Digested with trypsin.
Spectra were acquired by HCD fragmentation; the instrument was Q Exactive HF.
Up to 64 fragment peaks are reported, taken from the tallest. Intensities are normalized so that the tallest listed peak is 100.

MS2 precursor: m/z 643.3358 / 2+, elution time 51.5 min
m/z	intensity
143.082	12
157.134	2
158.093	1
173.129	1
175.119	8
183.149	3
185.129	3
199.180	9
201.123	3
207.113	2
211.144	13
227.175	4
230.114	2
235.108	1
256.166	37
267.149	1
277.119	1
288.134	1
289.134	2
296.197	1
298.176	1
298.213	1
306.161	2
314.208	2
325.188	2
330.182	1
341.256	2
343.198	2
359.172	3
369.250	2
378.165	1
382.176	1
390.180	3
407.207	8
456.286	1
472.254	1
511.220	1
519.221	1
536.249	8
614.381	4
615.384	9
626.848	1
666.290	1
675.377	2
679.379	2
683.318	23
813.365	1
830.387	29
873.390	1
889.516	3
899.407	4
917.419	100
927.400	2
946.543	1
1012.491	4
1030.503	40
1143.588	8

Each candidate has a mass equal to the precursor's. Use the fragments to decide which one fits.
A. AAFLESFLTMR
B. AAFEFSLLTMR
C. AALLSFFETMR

C; AALLSFFETMR. Ion matches (b and y): 5 for A, 5 for B and 13 for C.

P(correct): 99%
Ions assigned:
143.082,b2
157.134,internal-AL-28
158.093,y1-17
173.129,internal-LS-28
175.119,y1
185.129,internal-AL
199.180,internal-LL-28
201.123,internal-LS
207.113,internal-SF-28
227.175,internal-LL
235.108,internal-SF
256.166,b3
277.119,internal-FE
289.134,y2-17
296.197,internal-LLS-18
298.213,internal-ALL
306.161,y2
314.208,internal-LLS
341.256,a4
369.250,b4
378.165,internal-FET
382.176,internal-SFF
390.180,y3-17
407.207,y3
456.286,b5
511.220,internal-SFFE
519.221,y4-17
536.249,y4
666.290,y5-17
683.318,y5
813.365,y6-17
830.387,y6
899.407,y7-18
917.419,y7
1012.491,y8-18
1030.503,y8
1143.588,y9